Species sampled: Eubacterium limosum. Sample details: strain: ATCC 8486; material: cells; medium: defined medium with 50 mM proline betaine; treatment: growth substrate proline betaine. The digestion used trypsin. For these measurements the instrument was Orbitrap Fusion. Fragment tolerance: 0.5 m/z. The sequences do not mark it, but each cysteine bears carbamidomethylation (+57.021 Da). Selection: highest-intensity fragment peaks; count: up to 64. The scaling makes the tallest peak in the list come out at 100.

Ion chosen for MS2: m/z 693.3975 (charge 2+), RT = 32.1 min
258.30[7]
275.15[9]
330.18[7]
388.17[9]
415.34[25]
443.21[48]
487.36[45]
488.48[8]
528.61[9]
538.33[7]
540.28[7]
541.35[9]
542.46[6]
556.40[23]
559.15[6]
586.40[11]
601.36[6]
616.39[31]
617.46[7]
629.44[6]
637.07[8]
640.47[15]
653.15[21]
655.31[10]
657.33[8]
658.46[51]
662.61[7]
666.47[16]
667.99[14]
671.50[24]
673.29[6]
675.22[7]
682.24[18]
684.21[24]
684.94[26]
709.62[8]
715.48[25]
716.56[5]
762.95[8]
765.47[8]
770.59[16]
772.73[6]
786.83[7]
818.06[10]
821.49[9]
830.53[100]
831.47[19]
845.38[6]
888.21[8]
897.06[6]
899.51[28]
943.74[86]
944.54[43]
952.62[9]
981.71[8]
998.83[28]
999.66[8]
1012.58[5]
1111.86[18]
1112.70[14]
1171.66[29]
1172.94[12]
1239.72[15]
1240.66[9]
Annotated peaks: y2 (275.15), y3 (388.17), y4 (487.36), y5 (616.39), y6 (715.48), y7 (830.53), y8 (943.74), y10 (1171.66), y10^2 (586.40), y11^2 (637.07), b3 (330.18), b4 (443.21), b5 (556.40), b6 (671.50), b7 (770.59), b8 (899.51), b11 (1239.72), y2-NH3 (258.30), b5-H2O (538.33), a4 (415.34), y4 isotope (488.48), y5 isotope (617.46), y6 isotope (716.56), y7 isotope (831.47), b11 isotope (1240.66)
Leading candidate: ITDIIDVEVLQK [near certain]
PTMs: none | Precursor mass error: -0.6 ppm | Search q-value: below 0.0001 | Measured neutral mass: 1384.780 Da